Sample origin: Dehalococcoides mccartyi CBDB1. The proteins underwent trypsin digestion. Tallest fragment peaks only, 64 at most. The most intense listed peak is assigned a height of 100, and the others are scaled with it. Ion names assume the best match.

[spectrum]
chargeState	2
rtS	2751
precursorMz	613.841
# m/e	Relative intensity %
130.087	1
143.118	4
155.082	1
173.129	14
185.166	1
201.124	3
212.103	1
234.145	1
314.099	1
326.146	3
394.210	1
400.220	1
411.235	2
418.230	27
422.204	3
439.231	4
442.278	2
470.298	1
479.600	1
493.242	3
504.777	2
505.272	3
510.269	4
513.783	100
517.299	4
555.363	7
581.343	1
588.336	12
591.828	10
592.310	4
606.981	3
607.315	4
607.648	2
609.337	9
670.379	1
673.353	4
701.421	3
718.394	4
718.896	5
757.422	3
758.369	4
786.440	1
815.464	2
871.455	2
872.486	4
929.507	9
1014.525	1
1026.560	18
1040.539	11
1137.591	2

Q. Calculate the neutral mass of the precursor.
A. 1225.667 Da, where the mass equals 2 times (m/z − 1.00728).

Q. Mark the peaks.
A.
mz,ion
234.145,y2
418.230,y4
517.299,y5
588.336,y6
701.421,y7
815.464,y8
872.486,y9
929.507,y10
1026.560,y11
513.783,y11^2
201.124,b2
130.087,y1-NH3
400.220,y4-H2O
504.777,y11-H2O^2
505.272,y11-NH3^2
394.210,b5-H2O
173.129,a2
155.082,internal PG
212.103,internal PGG
326.146,internal PGGN
439.231,internal PGGNI
510.269,internal PGGNIA

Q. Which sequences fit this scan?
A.
1. SLPGGNIAVPSSK: 99%

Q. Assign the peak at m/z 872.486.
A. The peak at m/z 872.486 is the ion y9, which here means the last 9 residues (GNIAVPSSK), charge 1+.

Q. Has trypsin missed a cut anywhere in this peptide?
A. Zero missed sites.